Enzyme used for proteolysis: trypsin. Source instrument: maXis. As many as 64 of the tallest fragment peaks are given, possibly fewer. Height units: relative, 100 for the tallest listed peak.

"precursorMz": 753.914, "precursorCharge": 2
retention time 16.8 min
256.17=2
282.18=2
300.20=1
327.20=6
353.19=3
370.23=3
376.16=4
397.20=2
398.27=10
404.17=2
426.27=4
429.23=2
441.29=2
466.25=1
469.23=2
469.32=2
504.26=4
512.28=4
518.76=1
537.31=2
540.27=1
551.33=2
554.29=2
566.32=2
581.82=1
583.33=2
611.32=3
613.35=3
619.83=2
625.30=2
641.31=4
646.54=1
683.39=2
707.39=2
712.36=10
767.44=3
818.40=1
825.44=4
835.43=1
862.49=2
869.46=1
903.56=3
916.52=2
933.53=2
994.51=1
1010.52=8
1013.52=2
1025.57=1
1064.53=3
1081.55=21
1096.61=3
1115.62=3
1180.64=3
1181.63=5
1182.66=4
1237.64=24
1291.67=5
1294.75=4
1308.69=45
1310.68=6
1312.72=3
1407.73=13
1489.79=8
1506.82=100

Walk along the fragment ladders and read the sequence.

In neutral form, the 2+ precursor at m/z 753.914 has a mass of 1505.813 Da.

The y ions, taken from the C-terminus, build up from water plus a proton (19.018):
y? 376.16: +357.14 = a gap (residues unknown)
y? 504.26: +128.10 = K
y? 641.31: +137.05 = H
y? 712.36: +71.05 = A
y? 825.44: +113.08 = L/I
y? 1010.52: +185.08 = possibly A + N, or G + Q (order not shown)
y? 1081.55: +71.03 = A
y? 1237.64: +156.09 = possibly R, or G + V (order not shown)
y? 1308.69: +71.05 = A
Going from the last y ion to the whole peptide (MH+): 198.13 = possibly V + V

b ions, from the N-terminus, starting at a proton (1.007):
b? 327.20: +326.19 = a gap (residues unknown)
b? 426.27: +99.07 = V

Given the precursor mass, the b ion at 327.20 and the y ion at 1237.64 break bonds that are 57.01 apart: G

These singly charged ions give only part of the sequence: (198.13 Da)AGVA(185.08 Da)LAHK(357.14 Da). L stands for leucine or isoleucine, which have the same mass.

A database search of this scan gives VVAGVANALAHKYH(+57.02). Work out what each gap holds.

- VV: calculated 198.137, observed 198.13
- NA: calculated 185.080, observed 185.08
- YH(+57.02): calculated 357.144, observed 357.14
Its calculated mass is 1505.810 Da, and the precursor gives 1505.813.

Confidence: high, 90%
Peak annotations:
256.17,ALA internal
327.20,b4
376.16,y2
426.27,b5
429.23,HKY internal
504.26,y3
641.31,y4
712.36,y5
825.44,y6
1010.52,y8
1064.53,y9-NH3
1081.55,y9
1180.64,y10
1237.64,y11
1291.67,y12-NH3
1294.75,b13
1308.69,y12
1407.73,y13
1506.82,prec